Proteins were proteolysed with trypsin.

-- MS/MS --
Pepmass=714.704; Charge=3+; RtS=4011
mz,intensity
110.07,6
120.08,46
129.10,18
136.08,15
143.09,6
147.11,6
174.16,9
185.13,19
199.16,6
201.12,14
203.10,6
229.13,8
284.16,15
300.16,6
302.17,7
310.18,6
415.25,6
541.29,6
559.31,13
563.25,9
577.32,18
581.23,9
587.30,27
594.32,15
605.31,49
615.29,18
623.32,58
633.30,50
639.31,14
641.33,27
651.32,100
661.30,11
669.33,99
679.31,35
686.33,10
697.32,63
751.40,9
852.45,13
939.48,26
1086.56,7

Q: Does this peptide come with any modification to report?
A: The answer is no.

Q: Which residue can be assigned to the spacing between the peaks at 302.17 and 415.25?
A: The peaks are 113.08 apart, matching leucine or isoleucine (L/I) with residue mass 113.08.

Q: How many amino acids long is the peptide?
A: Residue count: 19.

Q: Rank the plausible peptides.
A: TTVLLADINDFSTVNDIYK
Assignment confidence: 99%
Also possible: none found

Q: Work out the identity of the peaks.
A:
- 147.11: y1
- 310.18: y2
- 751.40: y6
- 852.45: y7
- 939.48: y8
- 203.10: b2
- 302.17: b3
- 415.25: b4
- 129.10: y1-H2O
- 284.16: b3-H2O
- 120.08: imm(F)
- 136.08: imm(Y)

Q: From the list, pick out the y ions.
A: y1, y2, y6, y7 and y8.